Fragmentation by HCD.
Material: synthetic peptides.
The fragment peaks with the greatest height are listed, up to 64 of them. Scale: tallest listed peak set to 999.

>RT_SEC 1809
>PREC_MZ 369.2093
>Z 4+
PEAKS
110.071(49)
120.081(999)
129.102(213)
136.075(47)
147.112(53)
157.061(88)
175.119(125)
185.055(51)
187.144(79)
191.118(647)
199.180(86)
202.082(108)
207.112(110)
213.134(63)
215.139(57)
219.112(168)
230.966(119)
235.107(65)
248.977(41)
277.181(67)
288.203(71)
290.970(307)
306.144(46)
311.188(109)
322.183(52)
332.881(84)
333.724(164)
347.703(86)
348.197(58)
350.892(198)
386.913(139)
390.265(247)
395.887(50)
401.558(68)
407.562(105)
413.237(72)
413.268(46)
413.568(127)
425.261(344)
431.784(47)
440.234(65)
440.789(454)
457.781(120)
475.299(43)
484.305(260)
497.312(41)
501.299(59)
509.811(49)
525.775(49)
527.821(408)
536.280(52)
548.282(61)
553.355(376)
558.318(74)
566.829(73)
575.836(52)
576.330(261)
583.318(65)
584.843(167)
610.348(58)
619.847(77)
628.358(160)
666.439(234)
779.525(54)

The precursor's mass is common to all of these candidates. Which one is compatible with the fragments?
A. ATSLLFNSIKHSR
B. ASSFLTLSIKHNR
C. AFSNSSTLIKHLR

Option: C; peptide: AFSNSSTLIKHLR. b and y ions matched: 1 for A, 2 for B and 17 for C.

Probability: 99%
Ions assigned: 120.08 [Imm-F], 191.12 [a(2)], 440.79 [y(7)^2], 527.82 [y(9)^2], 553.36 [y(4)], 425.26 [y(3)], 576.33 [y(10)-NH3^2], 484.31 [y(8)^2], 390.27 [y(6)^2], 666.44 [y(5)], 219.11 [b(2)], 584.84 [y(10)^2], 333.72 [y(5)^2], 628.36 [y(11)^2], 175.12 [y(1)], 207.11 [FS-CO internal], 202.08 [SN internal], 187.14 [TL-CO internal], 619.85 [y(11)-NH3^2], 288.20 [y(2)], 277.18 [y(4)^2], 235.11 [FS internal], 213.13 [y(3)^2], 215.14 [TL internal], 779.53 [y(6)], 575.84 [y(10)-H2O^2], 110.07 [Imm-H], 431.78 [y(7)-H2O^2], 306.14 [b(3)], 475.30 [y(8)-H2O^2]